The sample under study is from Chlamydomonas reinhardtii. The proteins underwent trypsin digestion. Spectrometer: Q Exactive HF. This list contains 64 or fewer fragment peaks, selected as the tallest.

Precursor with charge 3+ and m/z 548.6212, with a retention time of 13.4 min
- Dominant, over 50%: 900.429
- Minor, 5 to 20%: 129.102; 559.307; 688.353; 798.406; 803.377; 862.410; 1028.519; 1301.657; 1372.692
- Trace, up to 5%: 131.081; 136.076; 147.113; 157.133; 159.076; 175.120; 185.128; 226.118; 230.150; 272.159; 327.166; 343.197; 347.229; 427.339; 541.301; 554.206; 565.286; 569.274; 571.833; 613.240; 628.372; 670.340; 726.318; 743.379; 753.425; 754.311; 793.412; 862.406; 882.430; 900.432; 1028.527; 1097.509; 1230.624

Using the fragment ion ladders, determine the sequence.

Neutral precursor mass: 1642.842 Da, from m/z 548.6212 at charge 3+.

y ions in order from the C-terminus, measured from water plus a proton (19.018):
y1 147.113: +128.095 = K
y3 347.229: +200.116 = tentatively L/I + S, or T + V, order unknown
y5 559.307: +212.078 = tentatively D + P, order unknown
y6 688.353: +129.046 = E
y7 803.377: +115.024 = D
y8 900.432: +97.055 = P
y9 1028.527: +128.095 = K
y11 1230.624: +202.097 = tentatively A + M, or T + T, order unknown
y12 1301.657: +71.033 = A
y13 1372.692: +71.035 = A
From the last y ion to the whole peptide (MH+): 271.16 = a gap that this step does not resolve

b ladder, starting at 1.007 for a proton, read from the N-terminus:
b2 159.076: +158.069 = tentatively A + S, or G + T, order unknown
b3 272.159: +113.083 = L/I
b4 343.197: +71.038 = A

The steps fix <gap 158.069>LAA<gap 202.097>KPDE<gap 212.078><gap 200.116>K, where a mass stands for residues that they leave open. Read L as L or I.

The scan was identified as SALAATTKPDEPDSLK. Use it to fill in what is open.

Gap 158.069 -> SA (158.069)
Gap 202.097 -> TT (202.095)
Gap 212.078 -> PD (212.080)
Gap 200.116 -> SL (200.116)
Its calculated mass is 1642.841 Da, and the precursor gives 1642.842.

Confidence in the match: very high
Annotated peaks:
129.102,y1-H2O
131.081,a2
147.113,y1
159.076,b2
272.159,b3
343.197,b4
347.229,y3
541.301,y5-H2O
554.206,internal PDEPD
559.307,y5
565.286,y10++
670.340,y6-H2O
688.353,y6
803.377,y7
882.430,y8-H2O
900.432,y8
1028.527,y9
1230.624,y11
1301.657,y12
1372.692,y13